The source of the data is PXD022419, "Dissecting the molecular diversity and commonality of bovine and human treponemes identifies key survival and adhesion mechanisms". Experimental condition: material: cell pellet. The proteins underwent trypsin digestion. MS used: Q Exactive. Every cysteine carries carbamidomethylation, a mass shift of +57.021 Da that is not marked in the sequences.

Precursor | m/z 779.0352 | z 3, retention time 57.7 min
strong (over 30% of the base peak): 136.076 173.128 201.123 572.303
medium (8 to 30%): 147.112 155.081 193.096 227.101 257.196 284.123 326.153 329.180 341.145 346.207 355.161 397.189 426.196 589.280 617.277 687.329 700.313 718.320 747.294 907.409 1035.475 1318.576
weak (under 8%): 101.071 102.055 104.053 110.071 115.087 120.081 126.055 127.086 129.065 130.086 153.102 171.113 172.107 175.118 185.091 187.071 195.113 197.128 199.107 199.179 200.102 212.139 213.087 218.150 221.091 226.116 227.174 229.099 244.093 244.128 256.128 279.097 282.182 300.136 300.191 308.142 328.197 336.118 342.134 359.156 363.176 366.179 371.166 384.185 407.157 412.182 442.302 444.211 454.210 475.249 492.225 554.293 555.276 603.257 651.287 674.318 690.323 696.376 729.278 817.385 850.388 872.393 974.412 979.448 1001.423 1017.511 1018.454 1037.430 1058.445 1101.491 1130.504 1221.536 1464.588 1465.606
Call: SIVPPMAGYTPGEGAGYDPEQAK (almost certain)
Mods: none | Molecular formula: C103H155N25O35S | Explained intensity: 77% | Bond coverage: 14 of 22 | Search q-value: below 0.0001 | Protein: Solute-binding protein family 5 domain-containing protein (HMPREF9195_01266, A0AA87NS15) | Measured neutral mass: 2334.084 Da
Annotated peaks: 101.071: imm Q; 102.055: imm E; 104.053: imm M; 127.086: int PG-CO; 129.065: int AG; 130.086: y1-NH3+; 136.076: imm Y; 147.112: y1+; 155.081: int PG; 171.113: int TP-CO; 172.107: int QA-CO; 173.128: a2+; 185.091: int DP-CO; 187.071: int GE; 193.096: int GY-CO; 195.113: int PP; 197.128: int VP; 199.107: int TP; 200.102: int QA; 201.123: b2+; 213.087: int DP; 218.150: y2+; 221.091: int GY; 227.101: int PE; 229.099: int PM; 244.093: int GEG; 256.128: int TPG; 279.097: int YD; 282.182: b3-H2O+; 284.123: int PGE; 300.136: int PMA; 300.191: b3+; 326.153: int PPM; 328.197: y3-H2O+; 329.180: y3-NH3+; 336.118: int GYD; 341.145: int PGEG; 346.207: y3+; 355.161: int PEQ; 397.189: int PPMA; 407.157: int AGYD; 412.182: int PGEGA; 426.196: int PEQA; 454.210: y8++; 475.249: y4+; 554.293: y5-H2O+; 555.276: y5-NH3+; 572.303: y5+; 617.277: int PPMAGY; 651.287: y13-NH3++; 687.329: y6+; 696.376: b7+; 850.388: y7+; 907.409: y8+; 1017.511: b10+; 1018.454: y20++; 1035.475: y10+; 1221.536: y12+; 1318.576: y13+